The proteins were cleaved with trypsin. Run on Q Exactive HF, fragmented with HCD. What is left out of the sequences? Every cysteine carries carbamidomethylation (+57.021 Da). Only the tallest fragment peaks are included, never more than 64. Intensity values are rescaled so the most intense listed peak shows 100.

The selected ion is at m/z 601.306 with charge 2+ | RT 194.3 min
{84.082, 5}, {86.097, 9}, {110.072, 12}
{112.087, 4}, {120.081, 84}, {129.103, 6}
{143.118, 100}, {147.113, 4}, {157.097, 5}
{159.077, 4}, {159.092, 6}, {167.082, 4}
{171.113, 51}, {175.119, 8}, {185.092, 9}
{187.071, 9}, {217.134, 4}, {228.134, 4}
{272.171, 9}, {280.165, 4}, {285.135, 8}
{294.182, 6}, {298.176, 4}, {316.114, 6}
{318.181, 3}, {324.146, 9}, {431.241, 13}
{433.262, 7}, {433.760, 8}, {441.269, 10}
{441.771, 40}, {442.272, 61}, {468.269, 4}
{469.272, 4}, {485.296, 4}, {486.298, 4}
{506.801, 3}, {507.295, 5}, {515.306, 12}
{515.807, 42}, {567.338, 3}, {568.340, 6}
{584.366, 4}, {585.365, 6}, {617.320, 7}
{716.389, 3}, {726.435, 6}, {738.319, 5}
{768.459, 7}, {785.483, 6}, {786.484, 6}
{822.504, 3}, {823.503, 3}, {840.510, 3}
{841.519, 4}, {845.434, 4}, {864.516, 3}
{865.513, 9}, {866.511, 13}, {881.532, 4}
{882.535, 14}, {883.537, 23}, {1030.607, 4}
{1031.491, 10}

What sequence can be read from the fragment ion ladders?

Given a precursor m/z of 601.306 and a charge of 2+, the neutral mass equals 1200.597 Da.

The y ladder begins at 19.018 (water plus a proton) and is read from the C-terminus:
y1 147.113: +128.095 = K
y2 294.182: +147.069 = F
y3 431.241: +137.059 = H
y4 617.320: +186.079 = W
y5 716.389: +99.069 = V
y6 845.434: +129.045 = E
y8 1031.491: +186.057 = a gap consistent with A + D, or E + G
Spacing between the final y ion and MH+: 170.11 = a gap consistent with A + V, or G + L/I

Reading the b ions from the N-terminus, with a proton (1.007) as the start:
b2 171.113: +170.106 = a gap consistent with A + V, or G + L/I
b3 228.134: +57.021 = G

Given the precursor mass, the b ion at 228.134 and the y ion at 845.434 break bonds that are 129.04 apart: E

Reading, N- to C-terminus: [170.106]GEEVWHFK (unresolved stretches are given as masses).

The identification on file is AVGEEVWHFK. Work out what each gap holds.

170.106 Da is AV, whose residues add up to 170.106.
The whole peptide comes to 1200.593 Da, against 1200.597 measured.

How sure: near certain
Ions assigned: imm K-NH3 at 84.08, imm H at 110.07, imm F at 120.08, y1-H2O at 129.10, a2 at 143.12, y1 at 147.11, int. VG at 157.10, int. GE-CO at 159.08, imm W at 159.09, b2 at 171.11, int. GE at 187.07, b3 at 228.13, int. HF at 285.14, y2 at 294.18, int. GEE at 316.11, int. WH at 324.15, y3 at 431.24, y4 at 617.32, y5 at 716.39, y6 at 845.43, y8 at 1031.49